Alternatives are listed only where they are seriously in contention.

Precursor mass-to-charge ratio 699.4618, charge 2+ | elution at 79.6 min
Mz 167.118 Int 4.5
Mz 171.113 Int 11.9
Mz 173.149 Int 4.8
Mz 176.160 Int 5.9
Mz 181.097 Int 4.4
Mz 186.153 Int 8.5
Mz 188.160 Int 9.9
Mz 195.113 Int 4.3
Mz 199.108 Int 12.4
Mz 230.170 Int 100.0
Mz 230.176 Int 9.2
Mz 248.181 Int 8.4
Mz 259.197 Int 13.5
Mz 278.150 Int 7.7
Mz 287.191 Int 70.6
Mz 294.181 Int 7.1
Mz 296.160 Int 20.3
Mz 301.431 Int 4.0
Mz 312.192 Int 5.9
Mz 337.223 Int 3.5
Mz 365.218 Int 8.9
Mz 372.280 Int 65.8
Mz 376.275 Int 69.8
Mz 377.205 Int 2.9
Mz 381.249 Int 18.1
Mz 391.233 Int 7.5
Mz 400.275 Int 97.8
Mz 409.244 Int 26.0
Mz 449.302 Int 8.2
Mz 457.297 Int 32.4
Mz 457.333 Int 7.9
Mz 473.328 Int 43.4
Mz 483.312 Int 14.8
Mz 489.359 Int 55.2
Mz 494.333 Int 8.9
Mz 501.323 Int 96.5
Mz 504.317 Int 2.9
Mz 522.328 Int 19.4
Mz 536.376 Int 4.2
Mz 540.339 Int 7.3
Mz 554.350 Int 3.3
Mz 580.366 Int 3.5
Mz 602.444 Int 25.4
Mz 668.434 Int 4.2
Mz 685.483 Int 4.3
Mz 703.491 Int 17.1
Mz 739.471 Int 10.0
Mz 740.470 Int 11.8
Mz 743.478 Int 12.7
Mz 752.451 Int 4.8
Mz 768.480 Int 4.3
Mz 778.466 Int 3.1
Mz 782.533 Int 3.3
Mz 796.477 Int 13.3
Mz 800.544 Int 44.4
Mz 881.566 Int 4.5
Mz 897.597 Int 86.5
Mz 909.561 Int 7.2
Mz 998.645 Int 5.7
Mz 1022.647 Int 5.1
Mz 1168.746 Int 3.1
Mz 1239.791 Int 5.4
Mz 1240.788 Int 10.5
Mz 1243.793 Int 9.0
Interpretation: (tmt)-GLTPPTILK(tmt)
Probability: 99%
Alternatives: -
Monoisotopic mass: 1396.9059 Da
Precursor mass error: +2.2 ppm
Bond coverage: 8 of 8
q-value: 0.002
From protein: SH3 and multiple ankyrin repeat domains protein 3 (Shank3, Q4ACU6)
Organism: Mus musculus
Specificity: one end was not made by the enzyme
Identified fragments: internal-PP-CO = 167.118 | internal-TP-CO = 171.113 | internal-TP-H2O = 181.097 | internal-PP = 195.113 | internal-TP = 199.108 | intact tag = 230.170 | a(1) = 259.197 | internal-TPP-H2O = 278.150 | b(1) = 287.191 | internal-LTP-H2O = 294.181 | internal-TPP = 296.160 | internal-LTP = 312.192 | a(2) = 372.280 | y(1) = 376.275 | b(2) = 400.275 | internal-LTPP = 409.244 | y(6)++ = 449.302 | a(3) = 473.328 | b(3)-H2O = 483.312 | y(2) = 489.359 | b(3) = 501.323 | internal-PPTIL = 522.328 | b(4)-H2O = 580.366 | y(3) = 602.444 | y(4)-H2O = 685.483 | y(4) = 703.491 | a(6) = 768.480 | b(6)-H2O = 778.466 | y(5)-H2O = 782.533 | b(6) = 796.477 | y(5) = 800.544 | a(7) = 881.566 | y(6) = 897.597 | b(7) = 909.561 | y(7) = 998.645 | b(8) = 1022.647

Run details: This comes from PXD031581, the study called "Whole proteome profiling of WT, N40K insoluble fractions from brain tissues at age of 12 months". Source organism: Mus musculus. Experimental condition: run type: fraction series; material: hippocampus; time: 12 months of age; extract: RIPA-insoluble fraction (8 M urea, 2% SDS); tmt mix: wild type and N40K transgenic; fraction: 29. The protease here was trypsin. Acquisition: HCD on Q Exactive HF.